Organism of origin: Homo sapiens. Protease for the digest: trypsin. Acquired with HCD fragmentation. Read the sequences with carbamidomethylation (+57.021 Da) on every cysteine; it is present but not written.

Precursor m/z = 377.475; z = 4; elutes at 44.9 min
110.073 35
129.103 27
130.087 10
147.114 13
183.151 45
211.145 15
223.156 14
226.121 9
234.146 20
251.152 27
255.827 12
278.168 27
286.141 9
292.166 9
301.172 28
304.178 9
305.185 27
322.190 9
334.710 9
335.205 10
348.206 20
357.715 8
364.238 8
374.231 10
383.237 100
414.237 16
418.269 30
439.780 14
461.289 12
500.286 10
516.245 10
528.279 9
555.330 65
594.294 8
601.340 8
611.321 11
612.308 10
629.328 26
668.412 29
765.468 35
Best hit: TNKDGLLPLHIASK, 99%
Modified residues: none; Formula: C67H115N19O20; Theoretical neutral mass: 1505.8566 Da; Intensity explained: 86%; Cleavages seen: 9 of 13; Protein match: Ankyrin repeat and SOCS box protein 2 (ASB2, Q96Q27); Position in protein: 333-346; Protein's organism: Homo sapiens; Neutral mass: 1505.871 Da; Residues whose order the peaks leave open: T1-G5
Fragment ions:
147.114,y1
234.146,y2
305.185,y3
418.269,y4
555.330,y5
278.168,y5(2+)
668.412,y6
334.710,y6(2+)
765.468,y7
383.237,y7(2+)
255.827,y7(3+)
439.780,y8(2+)
516.245,b5
629.328,b6
129.103,y1-H2O
130.087,y1-NH3
374.231,y7-H2O(2+)
611.321,b6-H2O
612.308,b6-NH3
183.151,internal LP-CO
211.145,internal LP
223.156,internal LH-CO
251.152,internal LH
286.141,internal DGL
322.190,internal HIA
348.206,internal PLH
364.238,internal LHI
414.237,internal KDGL
461.289,internal LPLH
110.073,imm H